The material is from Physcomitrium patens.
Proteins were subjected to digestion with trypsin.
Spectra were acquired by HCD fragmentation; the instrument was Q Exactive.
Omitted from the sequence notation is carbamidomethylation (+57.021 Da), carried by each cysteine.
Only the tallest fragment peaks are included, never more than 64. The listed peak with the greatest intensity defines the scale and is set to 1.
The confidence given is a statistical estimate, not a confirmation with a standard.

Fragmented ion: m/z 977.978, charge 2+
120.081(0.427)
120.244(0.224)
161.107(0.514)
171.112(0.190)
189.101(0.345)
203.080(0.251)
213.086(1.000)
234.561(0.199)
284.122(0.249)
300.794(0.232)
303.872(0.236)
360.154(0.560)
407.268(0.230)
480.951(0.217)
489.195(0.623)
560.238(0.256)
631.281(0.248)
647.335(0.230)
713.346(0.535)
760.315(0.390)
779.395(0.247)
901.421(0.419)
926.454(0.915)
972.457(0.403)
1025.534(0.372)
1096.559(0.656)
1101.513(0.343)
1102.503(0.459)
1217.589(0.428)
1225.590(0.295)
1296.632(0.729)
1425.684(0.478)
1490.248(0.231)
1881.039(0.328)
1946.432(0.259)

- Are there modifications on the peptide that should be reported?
  Modifications to report: none.

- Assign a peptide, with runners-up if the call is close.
  VAPDFEAEAVFDQEFIK
Assignment confidence: 0.99

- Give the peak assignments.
  407.268 -> y3; 779.395 -> y6; 926.454 -> y7; 1025.534 -> y8; 1096.559 -> y9; 1225.590 -> y10; 1296.632 -> y11; 1425.684 -> y12; 713.346 -> y12^2; 171.112 -> b2; 647.335 -> y5-NH3; 284.122 -> int APD; 360.154 -> int PDF; 489.195 -> int PDFE; 120.081 -> immonium F

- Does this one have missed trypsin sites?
  No.

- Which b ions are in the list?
  b2.

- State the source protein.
  thioredoxin-dependent peroxiredoxin (LOC112294695, A9RVC0), residues 94 to 110; it is shared, with other genes numbering 4.

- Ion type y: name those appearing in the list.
  y3, y6, y7, y8, y9, y10, y11 and y12.